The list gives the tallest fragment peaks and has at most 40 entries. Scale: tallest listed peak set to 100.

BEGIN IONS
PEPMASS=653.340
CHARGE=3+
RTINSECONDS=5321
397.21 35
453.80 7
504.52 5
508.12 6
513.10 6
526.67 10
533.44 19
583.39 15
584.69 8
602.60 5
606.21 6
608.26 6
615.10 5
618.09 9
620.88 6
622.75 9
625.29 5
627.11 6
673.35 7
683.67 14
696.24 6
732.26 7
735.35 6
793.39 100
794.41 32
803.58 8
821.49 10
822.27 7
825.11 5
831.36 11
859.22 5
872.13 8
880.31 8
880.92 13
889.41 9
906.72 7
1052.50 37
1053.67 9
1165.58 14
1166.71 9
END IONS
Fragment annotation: 533.44 y4, 696.24 y5, 793.39 y6, 397.21 y6²⁺, 453.80 y7²⁺, 620.88 y9²⁺, 831.36 y13²⁺, 880.92 y14²⁺, 1052.50 b9, 1165.58 b10, 583.39 b10²⁺, 622.75 b11-H2O²⁺, 889.41 b8 or y7-NH3, 794.41 y6+i, 1053.67 b9+i, 1166.71 b10+i
Best match: VVVTFDGK[+43.0058]YLPYTEQR [highly likely]
Modifications: carbamylation on K8
Monoisotopic mass: 1956.9945 Da
Backbone bonds with an ion: 7 of 15
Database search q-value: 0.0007
Measured neutral mass: 1956.998 Da
Residues whose order the peaks leave open: T4-G7, K8-Y9, T13-R16

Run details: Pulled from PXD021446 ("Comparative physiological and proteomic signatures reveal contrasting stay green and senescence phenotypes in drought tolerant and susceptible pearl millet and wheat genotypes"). Organisms in this study: Triticum aestivum and [Pennisetum] glaucum subsp. monodii. Recorded for this sample: extract: total protein, SDS-PAGE pre-fractionated, in-gel tryptic digest. Protein cleavage by trypsin. MS/MS on LTQ Orbitrap Elite, fragmentation by CID. Fragment tolerance: 0.5 m/z.